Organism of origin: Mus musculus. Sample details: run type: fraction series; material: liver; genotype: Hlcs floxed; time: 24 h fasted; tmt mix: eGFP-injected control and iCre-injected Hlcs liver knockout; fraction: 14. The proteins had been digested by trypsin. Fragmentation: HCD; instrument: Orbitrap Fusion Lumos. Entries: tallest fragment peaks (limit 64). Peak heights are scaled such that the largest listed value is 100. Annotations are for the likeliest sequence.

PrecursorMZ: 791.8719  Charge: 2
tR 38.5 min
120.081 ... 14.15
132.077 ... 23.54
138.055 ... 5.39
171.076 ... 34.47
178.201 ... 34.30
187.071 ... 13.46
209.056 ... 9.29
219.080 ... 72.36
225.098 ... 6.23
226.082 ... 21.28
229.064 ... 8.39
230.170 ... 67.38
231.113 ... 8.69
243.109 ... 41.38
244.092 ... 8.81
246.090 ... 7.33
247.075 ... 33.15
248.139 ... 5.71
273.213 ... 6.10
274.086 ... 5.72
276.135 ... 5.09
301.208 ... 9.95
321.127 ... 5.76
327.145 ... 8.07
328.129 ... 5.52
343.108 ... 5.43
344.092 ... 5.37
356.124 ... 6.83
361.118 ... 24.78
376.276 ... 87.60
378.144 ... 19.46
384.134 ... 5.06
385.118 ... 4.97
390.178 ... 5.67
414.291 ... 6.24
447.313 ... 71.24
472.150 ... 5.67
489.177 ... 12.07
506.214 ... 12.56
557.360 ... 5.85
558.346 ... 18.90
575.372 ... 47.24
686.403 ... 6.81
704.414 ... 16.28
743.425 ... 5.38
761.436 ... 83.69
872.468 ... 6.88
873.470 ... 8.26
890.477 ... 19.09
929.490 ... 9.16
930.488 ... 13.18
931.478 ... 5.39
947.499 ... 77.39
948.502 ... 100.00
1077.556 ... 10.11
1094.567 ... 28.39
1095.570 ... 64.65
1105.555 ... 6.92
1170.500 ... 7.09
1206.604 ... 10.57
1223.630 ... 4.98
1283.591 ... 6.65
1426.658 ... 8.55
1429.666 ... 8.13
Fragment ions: 376.28 y1, 447.31 y2, 575.37 y3, 704.41 y4, 761.44 y5, 890.48 y6, 947.50 y7, 1094.57 y8, 247.08 b2, 361.12 b3, 489.18 b4, 557.36 y3-H2O, 558.35 y3-NH3, 686.40 y4-H2O, 743.43 y5-H2O, 872.47 y6-H2O, 929.49 y7-H2O, 229.06 b2-H2O, 343.11 b3-H2O, 344.09 b3-NH3, 472.15 b4-NH3, 219.08 a2, 187.07 GE internal, 226.08 GEG-H2O internal, 243.11 NQ internal, 244.09 GEG internal, 246.09 MN internal, 248.14 QF-CO internal, 276.14 QF internal, 390.18 NQF internal, 120.08 imm(F), 230.17 whole tag
Best hit: DMNQFGEGEQAK[TMT6plex] - confident
Modified residues: a TMT 6/10/11-plex tag on K12; Chemical formula: C63[13C]4H104N17[15N]O24S; Monoisotopic mass: 1581.7296 Da; Precursor mass error: -0.2 ppm; Explained intensity: 64%; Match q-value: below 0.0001; Protein match: Vigilin (Hdlbp, Q8VDJ3); Protein's organism: Mus musculus; Observed mass: 1581.729 Da; Stretches of unproven order: D1-M2